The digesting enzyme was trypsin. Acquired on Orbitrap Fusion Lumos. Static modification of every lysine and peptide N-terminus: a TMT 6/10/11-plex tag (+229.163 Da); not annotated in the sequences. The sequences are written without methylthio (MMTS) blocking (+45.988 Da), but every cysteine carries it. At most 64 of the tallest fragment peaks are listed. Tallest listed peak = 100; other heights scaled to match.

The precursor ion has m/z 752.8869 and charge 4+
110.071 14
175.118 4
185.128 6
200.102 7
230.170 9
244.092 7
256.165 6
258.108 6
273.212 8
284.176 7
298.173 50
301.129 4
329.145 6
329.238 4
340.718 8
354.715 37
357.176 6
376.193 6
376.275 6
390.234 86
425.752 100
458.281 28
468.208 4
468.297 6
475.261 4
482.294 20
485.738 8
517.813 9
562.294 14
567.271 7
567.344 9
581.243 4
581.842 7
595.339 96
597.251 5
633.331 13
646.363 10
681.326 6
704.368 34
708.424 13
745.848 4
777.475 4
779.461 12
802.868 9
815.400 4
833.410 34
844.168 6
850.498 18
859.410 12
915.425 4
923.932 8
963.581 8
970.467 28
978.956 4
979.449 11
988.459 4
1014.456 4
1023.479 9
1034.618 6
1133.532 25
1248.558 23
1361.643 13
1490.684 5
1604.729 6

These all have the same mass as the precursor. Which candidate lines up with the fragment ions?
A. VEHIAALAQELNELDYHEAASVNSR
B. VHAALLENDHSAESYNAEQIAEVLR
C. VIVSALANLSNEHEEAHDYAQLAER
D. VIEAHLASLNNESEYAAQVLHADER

A, that is, VEHIAALAQELNELDYHEAASVNSR.

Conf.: 99%
Interpreted peaks:
175.12: y1
376.19: y3
475.26: y4
562.29: y5
633.33: y6
704.37: y7
833.41: y8
970.47: y9
485.74: y9^2
1133.53: y10
567.27: y10^2
1248.56: y11
1361.64: y12
681.33: y12^2
1490.68: y13
745.85: y13^2
1604.73: y14
802.87: y14^2
859.41: y15^2
923.93: y16^2
1023.48: y18^2
329.24: b1
458.28: b2
595.34: b3
298.17: b3^2
708.42: b4
354.72: b4^2
779.46: b5
390.23: b5^2
850.50: b6
425.75: b6^2
963.58: b7
482.29: b7^2
1034.62: b8
517.81: b8^2
581.84: b9^2
646.36: b10^2
815.40: y8-H2O
915.43: y16-NH3^2
978.96: y17-H2O^2
979.45: y17-NH3^2
567.34: a3
185.13: internal-IA
200.10: internal-AQ
244.09: internal-NE
256.17: internal-IAA
258.11: internal-QE
301.13: internal-YH
329.15: internal-AQE
357.18: internal-ELN
110.07: imm. H
230.17: intact tag